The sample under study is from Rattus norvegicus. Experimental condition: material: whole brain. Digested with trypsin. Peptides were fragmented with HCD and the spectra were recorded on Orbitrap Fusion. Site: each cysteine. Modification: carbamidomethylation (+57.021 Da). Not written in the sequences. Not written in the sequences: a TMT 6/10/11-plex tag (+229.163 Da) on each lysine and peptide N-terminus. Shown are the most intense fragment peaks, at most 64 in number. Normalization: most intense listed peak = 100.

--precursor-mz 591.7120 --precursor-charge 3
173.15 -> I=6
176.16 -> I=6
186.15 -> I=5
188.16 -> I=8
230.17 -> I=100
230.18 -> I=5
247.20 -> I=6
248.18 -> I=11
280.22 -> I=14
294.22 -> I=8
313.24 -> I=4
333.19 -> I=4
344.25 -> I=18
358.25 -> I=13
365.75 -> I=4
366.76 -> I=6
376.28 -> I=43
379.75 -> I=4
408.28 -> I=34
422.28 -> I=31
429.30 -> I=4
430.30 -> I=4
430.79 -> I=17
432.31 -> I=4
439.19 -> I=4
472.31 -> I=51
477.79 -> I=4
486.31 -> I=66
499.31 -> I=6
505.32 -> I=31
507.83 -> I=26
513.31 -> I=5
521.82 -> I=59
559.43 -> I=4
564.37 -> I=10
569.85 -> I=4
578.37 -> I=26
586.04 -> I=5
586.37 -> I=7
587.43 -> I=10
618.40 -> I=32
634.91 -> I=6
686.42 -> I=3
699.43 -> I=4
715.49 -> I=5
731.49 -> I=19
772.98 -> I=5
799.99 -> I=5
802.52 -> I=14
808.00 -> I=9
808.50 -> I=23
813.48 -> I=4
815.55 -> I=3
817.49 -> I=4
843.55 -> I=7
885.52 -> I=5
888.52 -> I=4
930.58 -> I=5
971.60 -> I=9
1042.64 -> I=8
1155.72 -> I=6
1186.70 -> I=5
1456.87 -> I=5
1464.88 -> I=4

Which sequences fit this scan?
KQQQALLEK - very high, 99%

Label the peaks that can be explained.
ion	m/z
intact tag	230.17
b1++	294.22
b2++	358.25
y1	376.28
b3++	422.28
b4-NH3++	477.79
b4++	486.31
y2	505.32
b5-NH3++	513.31
b5++	521.82
a1	559.43
b6-NH3++	569.85
b6++	578.37
prec-NH3+++	586.04
prec-NH3+++ M+1	586.37
b1	587.43
y3	618.40
b7++	634.91
b8++	699.43
b2	715.49
y4	731.49
y5	802.52
a3	815.55
b3	843.55
y6	930.58
b4	971.60
b5	1042.64
b6	1155.72
y8	1186.70

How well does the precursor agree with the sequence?
Referenced to the computed m/z of 591.7116, the error is +0.7 ppm.

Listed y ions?
y1, y2, y3, y4, y5, y6 and y8.

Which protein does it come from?
Solute carrier family 4 member 1 adaptor protein (Slc4a1ap, A0A8I6A1K0), residues 243 to 251.

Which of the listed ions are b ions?
b1, b2, b3, b4, b5, b6, b7 and b8.